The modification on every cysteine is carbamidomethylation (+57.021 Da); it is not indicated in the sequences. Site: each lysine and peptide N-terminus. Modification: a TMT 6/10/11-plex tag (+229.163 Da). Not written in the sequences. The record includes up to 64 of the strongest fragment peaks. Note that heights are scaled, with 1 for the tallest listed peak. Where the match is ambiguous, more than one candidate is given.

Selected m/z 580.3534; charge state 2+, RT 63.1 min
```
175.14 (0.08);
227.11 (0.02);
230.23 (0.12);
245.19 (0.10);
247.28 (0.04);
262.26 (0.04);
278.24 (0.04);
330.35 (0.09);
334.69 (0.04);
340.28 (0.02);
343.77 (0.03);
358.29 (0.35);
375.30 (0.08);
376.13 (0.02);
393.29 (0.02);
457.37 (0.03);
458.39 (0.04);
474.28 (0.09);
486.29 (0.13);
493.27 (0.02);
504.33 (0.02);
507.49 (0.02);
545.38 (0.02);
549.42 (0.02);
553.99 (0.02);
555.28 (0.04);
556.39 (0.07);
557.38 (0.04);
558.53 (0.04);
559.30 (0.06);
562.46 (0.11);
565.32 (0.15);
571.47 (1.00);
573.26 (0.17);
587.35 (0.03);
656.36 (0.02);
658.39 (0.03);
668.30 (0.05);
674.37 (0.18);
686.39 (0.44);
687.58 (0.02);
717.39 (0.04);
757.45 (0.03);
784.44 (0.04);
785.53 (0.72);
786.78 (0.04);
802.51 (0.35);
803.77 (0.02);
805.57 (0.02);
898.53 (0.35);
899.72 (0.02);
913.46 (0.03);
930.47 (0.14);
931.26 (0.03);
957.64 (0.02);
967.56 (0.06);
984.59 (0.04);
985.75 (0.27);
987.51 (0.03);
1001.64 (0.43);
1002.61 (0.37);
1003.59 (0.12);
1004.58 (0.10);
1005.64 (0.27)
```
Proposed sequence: QQSLVLSR (99%)
Mods: only the fixed ones; Explained intensity: 66%; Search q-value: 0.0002; Protein: Yeast cell wall synthesis Kre9/Knh1-like N-terminal domain-containing protein (PAPYR_240, A0ABQ8UV76); Position in protein: 65-72; Species: Paratrimastix pyriformis; Measured neutral mass: 1158.692 Da; Stretches of unproven order: none
Ion assignments: 175.14 y1, 262.26 y2, 375.30 y3, 474.28 y4, 587.35 y5, 674.37 y6, 802.51 y7, 358.29 b1, 486.29 b2, 573.26 b3, 686.39 b4, 785.53 b5, 898.53 b6, 985.75 b7, 245.19 y2-NH3, 457.37 y4-NH3, 656.36 y6-H2O, 784.44 y7-H2O, 555.28 b3-H2O, 556.39 b3-NH3, 967.56 b7-H2O, 330.35 a1, 458.39 a2, 545.38 a3, 658.39 a4, 757.45 a5, 957.64 a7, 571.47 precursor-H2O++, 376.13 y3 13C, 687.58 b4 13C, 899.72 b6 13C

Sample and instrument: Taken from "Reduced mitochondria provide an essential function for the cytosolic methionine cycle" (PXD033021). This one is from Paratrimastix pyriformis. Sample conditions: material: cells; tmt channels: differential centrifugation subcellular fractions (LOPIT). Digested with trypsin. Note that the data were acquired on Orbitrap Fusion with CID fragmentation. Fragment tolerance: 0.5 m/z.